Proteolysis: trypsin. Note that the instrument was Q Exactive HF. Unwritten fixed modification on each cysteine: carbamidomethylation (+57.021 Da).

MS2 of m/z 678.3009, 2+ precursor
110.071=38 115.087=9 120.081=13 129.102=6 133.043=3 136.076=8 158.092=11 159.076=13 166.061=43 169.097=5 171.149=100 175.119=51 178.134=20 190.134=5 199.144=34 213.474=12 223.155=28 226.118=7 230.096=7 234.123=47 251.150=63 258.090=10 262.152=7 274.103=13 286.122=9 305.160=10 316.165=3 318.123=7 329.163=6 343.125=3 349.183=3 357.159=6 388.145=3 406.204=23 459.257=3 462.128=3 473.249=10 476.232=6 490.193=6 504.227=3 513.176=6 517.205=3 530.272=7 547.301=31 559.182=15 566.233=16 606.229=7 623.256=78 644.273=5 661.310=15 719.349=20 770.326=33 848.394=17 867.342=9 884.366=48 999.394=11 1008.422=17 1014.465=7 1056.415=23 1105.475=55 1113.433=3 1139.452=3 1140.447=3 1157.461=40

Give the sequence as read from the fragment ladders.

The precursor sits at m/z 678.3009 with charge 2+, so the neutral mass is 1354.587 Da.

Here is the y series, read from the C-terminus and starting from water plus a proton (19.018):
y1 175.119: +156.101 = R
y2 262.152: +87.033 = S
y3 349.183: +87.031 = S
y4 406.204: +57.021 = G
y5 566.233: +160.029 = C(+57.02)
y6 623.256: +57.023 = G
y7 770.326: +147.070 = F
y8 884.366: +114.040 = N
y9 999.394: +115.028 = D
y10 1056.415: +57.021 = G
y11 1157.461: +101.046 = T
MH+ - last y ion: 198.13 = tentatively V + V

Partial sequence: <198.13>TGDNFGCGSSR.

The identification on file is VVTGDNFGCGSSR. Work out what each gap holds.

198.13: VV, 198.137 by calculation
The peptide's calculated mass is 1354.594 Da.

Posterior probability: 0.99
Annotated peaks: imm. F (120.081); imm. C(cam) (133.043); y1-NH3 (158.092); int(TG) (159.076); a2 (171.149); y1 (175.119); b2 (199.144); y2 (262.152); int(TGD) (274.103); y3 (349.183); int(TGDN) (388.145); y4 (406.204); y5 (566.233); y6-NH3 (606.229); y6 (623.256); y7 (770.326); y8-NH3 (867.342); y8 (884.366); y9 (999.394); y10 (1056.415); y11-H2O (1139.452); y11-H2O iso1 (1140.447); y11 (1157.461)